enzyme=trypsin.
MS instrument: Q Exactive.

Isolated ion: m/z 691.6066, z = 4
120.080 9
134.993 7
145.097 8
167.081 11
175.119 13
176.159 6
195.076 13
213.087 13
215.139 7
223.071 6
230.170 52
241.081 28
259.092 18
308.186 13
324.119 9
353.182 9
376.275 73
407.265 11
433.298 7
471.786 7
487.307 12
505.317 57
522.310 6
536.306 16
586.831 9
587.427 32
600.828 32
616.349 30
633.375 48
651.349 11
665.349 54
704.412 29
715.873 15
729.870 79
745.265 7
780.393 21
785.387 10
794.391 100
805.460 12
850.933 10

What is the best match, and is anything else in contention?
[+229.1629]-K[+229.1629]PEEEEEEELEETAQEK[+229.1629]
Assignment confidence: confident

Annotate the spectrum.
230.170 -> tag ion, 241.081 -> int. EE-H2O, 259.092 -> int. EE, 308.186 -> y3-H2O 2+, 376.275 -> y1, 407.265 -> b3 2+, 471.786 -> b4 2+, 487.307 -> y2-H2O, 505.317 -> y2, 536.306 -> b5 2+, 587.427 -> b1, 600.828 -> b6 2+, 616.349 -> y3-NH3, 633.375 -> y3, 665.349 -> b7 2+, 704.412 -> y4, 729.870 -> b8 2+, 785.387 -> b9-H2O 2+, 794.391 -> b9 2+, 805.460 -> y5, 850.933 -> b10 2+

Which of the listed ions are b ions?
b1, b3, b4, b5, b6, b7, b8, b9 and b10.

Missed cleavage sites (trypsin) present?
Missed cleavages: none.

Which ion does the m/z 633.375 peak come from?
The peak at m/z 633.375 comes from y3, that is, the last 3 residues (QEK), charge 1+.